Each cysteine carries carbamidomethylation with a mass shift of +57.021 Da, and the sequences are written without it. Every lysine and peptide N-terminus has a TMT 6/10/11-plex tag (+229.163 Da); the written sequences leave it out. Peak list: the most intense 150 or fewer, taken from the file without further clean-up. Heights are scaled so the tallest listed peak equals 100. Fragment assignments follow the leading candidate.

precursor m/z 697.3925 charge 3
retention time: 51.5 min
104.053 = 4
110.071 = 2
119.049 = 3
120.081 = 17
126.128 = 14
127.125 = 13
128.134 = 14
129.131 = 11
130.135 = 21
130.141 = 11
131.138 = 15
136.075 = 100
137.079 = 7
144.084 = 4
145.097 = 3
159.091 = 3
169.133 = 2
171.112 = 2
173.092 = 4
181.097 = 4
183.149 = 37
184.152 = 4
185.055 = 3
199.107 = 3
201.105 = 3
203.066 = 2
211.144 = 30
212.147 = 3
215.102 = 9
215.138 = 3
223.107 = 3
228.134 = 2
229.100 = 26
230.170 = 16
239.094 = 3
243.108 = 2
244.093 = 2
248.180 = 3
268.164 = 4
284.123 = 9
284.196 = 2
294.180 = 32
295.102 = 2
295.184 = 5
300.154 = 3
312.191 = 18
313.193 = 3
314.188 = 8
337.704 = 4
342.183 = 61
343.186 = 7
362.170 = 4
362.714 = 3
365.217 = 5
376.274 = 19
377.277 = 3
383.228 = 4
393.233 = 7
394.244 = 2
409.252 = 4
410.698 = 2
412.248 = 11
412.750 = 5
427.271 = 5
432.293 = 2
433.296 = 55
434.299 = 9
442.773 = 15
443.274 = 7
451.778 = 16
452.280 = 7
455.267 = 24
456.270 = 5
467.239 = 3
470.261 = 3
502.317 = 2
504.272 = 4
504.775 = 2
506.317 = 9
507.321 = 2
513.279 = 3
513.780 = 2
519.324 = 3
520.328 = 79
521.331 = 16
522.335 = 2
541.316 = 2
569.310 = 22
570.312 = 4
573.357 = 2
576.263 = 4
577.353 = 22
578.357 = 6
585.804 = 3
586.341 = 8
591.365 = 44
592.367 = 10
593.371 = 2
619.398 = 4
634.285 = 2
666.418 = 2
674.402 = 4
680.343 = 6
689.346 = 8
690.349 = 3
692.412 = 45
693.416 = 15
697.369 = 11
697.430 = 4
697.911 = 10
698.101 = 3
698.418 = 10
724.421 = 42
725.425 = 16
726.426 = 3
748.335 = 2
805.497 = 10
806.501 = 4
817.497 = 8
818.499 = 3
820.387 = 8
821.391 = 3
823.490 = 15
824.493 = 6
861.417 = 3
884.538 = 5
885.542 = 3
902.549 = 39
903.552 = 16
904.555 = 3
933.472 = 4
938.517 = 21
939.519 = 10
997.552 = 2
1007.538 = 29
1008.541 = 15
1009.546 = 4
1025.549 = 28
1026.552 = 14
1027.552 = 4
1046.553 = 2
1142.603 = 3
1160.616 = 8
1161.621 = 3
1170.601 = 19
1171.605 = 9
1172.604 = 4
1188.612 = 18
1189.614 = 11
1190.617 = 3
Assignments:
120.081 imm. F
126.128 tag reporter
127.125 tag reporter
128.134 tag reporter
129.131 tag reporter
130.135 tag reporter
130.141 tag reporter
131.138 tag reporter
136.075 imm. Y
137.079 imm. Y isotope
145.097 TA-CO internal
173.092 TA internal
183.149 PL-CO internal
184.152 PL-CO internal isotope
185.055 DS-H2O internal
203.066 DS internal
211.144 PL internal
212.147 PL internal isotope
215.102 VD internal
215.138 LT internal
230.170 whole tag
294.180 PLT-H2O internal
295.184 PLT-H2O internal isotope
312.191 PLT internal
313.193 PLT internal isotope
337.704 y5-H2O++
362.170 FVD internal
376.274 y1
377.277 y1 isotope
383.228 PLTA internal
393.233 b1
394.244 y6-H2O++
433.296 y2
434.299 y2 isotope
442.773 y7-H2O++
443.274 y7-H2O++ isotope
451.778 y7++
452.280 y7++ isotope
470.261 PLTAS internal
502.317 y3-H2O
506.317 b2
507.321 b2 isotope
520.328 y3
521.331 y3 isotope
522.335 y3 2nd isotope
573.357 y4-H2O
577.353 b3
578.357 b3 isotope
591.365 y4
592.367 y4 isotope
593.371 y4 2nd isotope
674.402 y5-H2O
692.412 y5
693.416 y5 isotope
724.421 b4
725.425 b4 isotope
726.426 b4 2nd isotope
805.497 y6
806.501 y6 isotope
823.490 b5
824.493 b5 isotope
884.538 y7-H2O
885.542 y7-H2O isotope
902.549 y7
903.552 y7 isotope
904.555 y7 2nd isotope
938.517 b6
939.519 b6 isotope
997.552 a7
1007.538 b7-H2O
1008.541 b7-H2O isotope
1009.546 b7-H2O 2nd isotope
1025.549 b7
1026.552 b7 isotope
1027.552 b7 2nd isotope
1160.616 a8
1161.621 a8 isotope
1170.601 b8-H2O
1171.605 b8-H2O isotope
1172.604 b8-H2O 2nd isotope
1188.612 b8
1189.614 b8 isotope
1190.617 b8 2nd isotope
Proposed sequence: YIAFVDSYPLTASGK
Estimated probability: 0.99
Not ruled out: none
Monoisotopic mass: 2089.1501 Da
Error: +2.6 ppm
Matched intensity: 75%
Bonds covered: 14 of 14
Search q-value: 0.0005
Residues the ladder does not order: none
Looks chimeric with: ADCIMILVPDQHQAAIYNEAIAPTVSGK (5+), giving b3 576.263, y4 619.398, b4 689.346, y6 817.497, b5 820.387, b6 933.472, b7 1046.553

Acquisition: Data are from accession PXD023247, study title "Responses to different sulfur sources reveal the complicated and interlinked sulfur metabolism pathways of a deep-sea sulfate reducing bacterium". Species sampled: Oceanidesulfovibrio marinus. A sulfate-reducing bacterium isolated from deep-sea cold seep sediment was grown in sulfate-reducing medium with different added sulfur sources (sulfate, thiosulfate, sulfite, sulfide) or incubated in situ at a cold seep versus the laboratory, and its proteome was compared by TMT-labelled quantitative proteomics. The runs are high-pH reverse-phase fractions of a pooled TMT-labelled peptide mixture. Recorded for this sample: run type: fraction series; strain: CS1; material: cells. The peptides result from digestion with trypsin. Instrument = Q Exactive Plus; fragmentation = HCD.